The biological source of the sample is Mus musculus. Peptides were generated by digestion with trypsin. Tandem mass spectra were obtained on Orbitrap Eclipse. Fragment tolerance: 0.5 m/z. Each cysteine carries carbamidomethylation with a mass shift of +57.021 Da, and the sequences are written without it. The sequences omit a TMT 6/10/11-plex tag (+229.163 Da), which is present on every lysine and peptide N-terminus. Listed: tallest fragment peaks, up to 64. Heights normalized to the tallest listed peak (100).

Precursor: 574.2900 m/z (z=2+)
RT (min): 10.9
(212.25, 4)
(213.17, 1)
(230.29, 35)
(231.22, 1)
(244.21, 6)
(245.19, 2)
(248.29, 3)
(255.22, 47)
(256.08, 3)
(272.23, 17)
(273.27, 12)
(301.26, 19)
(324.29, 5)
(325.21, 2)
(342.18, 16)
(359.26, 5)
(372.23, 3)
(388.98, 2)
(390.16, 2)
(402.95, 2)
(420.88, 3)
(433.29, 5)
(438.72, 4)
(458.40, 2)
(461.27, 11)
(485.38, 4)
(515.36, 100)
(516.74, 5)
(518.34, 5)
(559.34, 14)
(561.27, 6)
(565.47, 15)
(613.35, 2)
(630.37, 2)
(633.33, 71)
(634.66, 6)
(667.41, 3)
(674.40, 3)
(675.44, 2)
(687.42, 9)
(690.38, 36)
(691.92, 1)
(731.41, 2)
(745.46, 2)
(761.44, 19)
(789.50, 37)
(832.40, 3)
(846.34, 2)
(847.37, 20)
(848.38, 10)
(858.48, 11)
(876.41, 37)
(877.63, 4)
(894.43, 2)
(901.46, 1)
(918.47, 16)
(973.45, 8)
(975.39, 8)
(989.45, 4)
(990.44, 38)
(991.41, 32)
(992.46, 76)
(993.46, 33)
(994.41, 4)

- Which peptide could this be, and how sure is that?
  ACGDGVSPR
Confidence in the match: almost certain

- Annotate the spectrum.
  {"y2-NH3": 255.22, "y2": 272.23, "b1": 301.26, "y3-NH3": 342.18, "y3": 359.26, "a2": 433.29, "y4": 458.40, "b2": 461.27, "y5": 515.36, "b3": 518.34, "p-H2O++": 565.47, "y6-NH3": 613.35, "b4": 633.33, "y7": 687.42, "b5": 690.38, "a6": 761.44, "b6": 789.50, "y8": 847.37, "y8 isotope": 848.38, "b7-H2O": 858.48, "b7": 876.41, "b8": 973.45}